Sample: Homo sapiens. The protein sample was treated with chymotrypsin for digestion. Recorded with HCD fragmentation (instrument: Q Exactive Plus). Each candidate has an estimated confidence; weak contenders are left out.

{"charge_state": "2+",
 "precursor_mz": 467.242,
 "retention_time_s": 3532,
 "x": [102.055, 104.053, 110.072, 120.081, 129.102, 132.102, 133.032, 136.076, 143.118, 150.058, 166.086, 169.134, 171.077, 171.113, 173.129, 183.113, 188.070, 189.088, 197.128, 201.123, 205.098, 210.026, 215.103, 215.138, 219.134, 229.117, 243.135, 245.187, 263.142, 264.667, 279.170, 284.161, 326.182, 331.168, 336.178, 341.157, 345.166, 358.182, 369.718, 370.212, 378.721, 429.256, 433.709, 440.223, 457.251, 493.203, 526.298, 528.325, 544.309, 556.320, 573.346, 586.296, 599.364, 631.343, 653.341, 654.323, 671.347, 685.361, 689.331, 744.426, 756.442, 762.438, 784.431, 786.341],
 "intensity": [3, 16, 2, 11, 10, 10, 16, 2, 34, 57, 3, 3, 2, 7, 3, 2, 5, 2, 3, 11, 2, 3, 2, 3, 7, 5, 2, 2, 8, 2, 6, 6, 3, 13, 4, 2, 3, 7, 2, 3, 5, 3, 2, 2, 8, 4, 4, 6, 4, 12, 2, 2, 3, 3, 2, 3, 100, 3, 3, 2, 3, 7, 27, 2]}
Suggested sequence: SNRVVDLM (99%)
PTMs: none; Chemical formula: C38H68N12O13S; Calculated monoisotopic mass: 932.4750 Da; Explained intensity: 55%; Bond coverage: 5 of 7; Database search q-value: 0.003; Observed mass: 932.469 Da; Specificity: one end was not made by the enzyme
Assignments:
| m/z | ion |
|---|---|
| 671.347 | b6 |
| 150.058 | y1 |
| 784.431 | b7 |
| 104.053 | imm M |
| 556.320 | b5 |
| 201.123 | int(DL-CO) |
| 263.142 | y2 |
| 457.251 | b4 |
| 358.182 | b3 |
| 528.325 | a5 |
| 229.117 | int(DL) |
| 336.178 | b6^2+ |
| 429.256 | a4 |
| 654.323 | b6-NH3 |
| 215.103 | int(VD) |
| 341.157 | b3-NH3 |
| 440.223 | b4-NH3 |
| 653.341 | b6-H2O |